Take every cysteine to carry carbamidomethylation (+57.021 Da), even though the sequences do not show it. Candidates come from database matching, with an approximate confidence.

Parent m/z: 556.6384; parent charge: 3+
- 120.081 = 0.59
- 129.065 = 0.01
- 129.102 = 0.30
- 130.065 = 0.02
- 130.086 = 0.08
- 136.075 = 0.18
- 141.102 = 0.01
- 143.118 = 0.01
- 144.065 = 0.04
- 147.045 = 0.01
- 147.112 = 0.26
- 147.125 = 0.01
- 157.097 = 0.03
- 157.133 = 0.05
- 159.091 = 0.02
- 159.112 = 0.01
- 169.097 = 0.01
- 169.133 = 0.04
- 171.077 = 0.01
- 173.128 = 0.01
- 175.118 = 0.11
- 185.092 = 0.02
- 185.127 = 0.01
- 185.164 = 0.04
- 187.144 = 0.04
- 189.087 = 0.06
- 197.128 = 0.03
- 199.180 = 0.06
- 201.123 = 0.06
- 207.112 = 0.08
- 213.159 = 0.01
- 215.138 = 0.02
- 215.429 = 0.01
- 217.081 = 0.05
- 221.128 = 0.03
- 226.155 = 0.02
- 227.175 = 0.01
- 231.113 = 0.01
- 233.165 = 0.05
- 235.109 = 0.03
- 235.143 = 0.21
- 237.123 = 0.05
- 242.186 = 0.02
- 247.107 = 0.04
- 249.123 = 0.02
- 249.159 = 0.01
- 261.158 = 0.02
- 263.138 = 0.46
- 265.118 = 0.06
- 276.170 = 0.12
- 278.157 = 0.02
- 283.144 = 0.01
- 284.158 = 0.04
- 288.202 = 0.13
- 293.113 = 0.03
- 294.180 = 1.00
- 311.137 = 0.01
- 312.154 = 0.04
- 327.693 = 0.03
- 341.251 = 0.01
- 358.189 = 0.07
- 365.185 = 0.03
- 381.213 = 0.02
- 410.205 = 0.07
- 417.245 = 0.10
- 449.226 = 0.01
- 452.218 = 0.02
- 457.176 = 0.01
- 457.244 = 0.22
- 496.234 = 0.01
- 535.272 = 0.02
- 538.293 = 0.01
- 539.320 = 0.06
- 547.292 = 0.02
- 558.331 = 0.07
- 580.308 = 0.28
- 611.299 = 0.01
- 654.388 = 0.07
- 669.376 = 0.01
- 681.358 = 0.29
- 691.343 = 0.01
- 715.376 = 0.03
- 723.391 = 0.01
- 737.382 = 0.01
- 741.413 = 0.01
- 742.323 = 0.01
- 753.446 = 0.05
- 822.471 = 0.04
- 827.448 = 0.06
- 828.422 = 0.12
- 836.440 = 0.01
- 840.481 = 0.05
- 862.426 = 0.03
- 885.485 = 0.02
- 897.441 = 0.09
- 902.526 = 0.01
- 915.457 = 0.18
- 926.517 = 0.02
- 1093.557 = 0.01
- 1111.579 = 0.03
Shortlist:
1. DTLKVPVSFTYELR	0.99
PTMs: none
Molecular formula: C77H122N18O23
Precursor mass error: +0.2 ppm
Matched intensity: 38%
Bonds covered: 10 of 13
Residues the ladder does not order: D1-T2, L3-V5
Assigned peaks:
175.12 → y1
288.20 → y2
417.25 → y3
580.31 → y4
681.36 → y5
828.42 → y6
915.46 → y7
1111.58 → y9
217.08 → b2
654.39 → b6
327.69 → b6^2
753.45 → b7
840.48 → b8
897.44 → y7-H2O
449.23 → y7-H2O^2
1093.56 → y9-H2O
547.29 → y9-H2O^2
312.15 → b3-H2O
539.32 → b5-H2O
822.47 → b8-H2O
189.09 → a2
284.16 → internal PVS
341.25 → internal LKV
120.08 → immonium F
136.08 → immonium Y

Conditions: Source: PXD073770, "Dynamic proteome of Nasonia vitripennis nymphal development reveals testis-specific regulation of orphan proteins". This sample is of Nasonia vitripennis origin. Cleavage enzyme: trypsin. Which instrument? Q Exactive HF.